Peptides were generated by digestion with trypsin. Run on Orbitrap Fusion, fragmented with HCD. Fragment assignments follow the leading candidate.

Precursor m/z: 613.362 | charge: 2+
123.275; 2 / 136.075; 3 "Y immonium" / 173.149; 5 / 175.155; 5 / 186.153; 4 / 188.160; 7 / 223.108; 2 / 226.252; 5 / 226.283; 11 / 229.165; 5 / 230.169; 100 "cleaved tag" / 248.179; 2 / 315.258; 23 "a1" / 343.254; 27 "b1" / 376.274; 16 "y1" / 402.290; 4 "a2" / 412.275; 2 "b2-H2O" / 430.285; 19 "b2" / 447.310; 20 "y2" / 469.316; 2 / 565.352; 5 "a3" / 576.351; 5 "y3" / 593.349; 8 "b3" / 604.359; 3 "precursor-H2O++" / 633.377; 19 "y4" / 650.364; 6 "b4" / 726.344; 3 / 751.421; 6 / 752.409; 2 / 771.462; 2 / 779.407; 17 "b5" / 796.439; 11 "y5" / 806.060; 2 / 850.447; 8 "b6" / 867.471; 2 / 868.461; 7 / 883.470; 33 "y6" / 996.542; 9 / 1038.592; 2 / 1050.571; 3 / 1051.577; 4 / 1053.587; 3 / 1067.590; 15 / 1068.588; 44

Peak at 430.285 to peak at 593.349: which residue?
Subtraction gives 163.064, which matches the residue mass of tyrosine (Y) (163.063).

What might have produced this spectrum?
{"(+229.16)-LSYGEAK(+229.16)": "99%"}

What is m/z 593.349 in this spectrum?
The peak at m/z 593.349 comes from b3, that is, the first 3 residues (LSY), charge 1+.

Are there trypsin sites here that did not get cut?
No missed cleavages.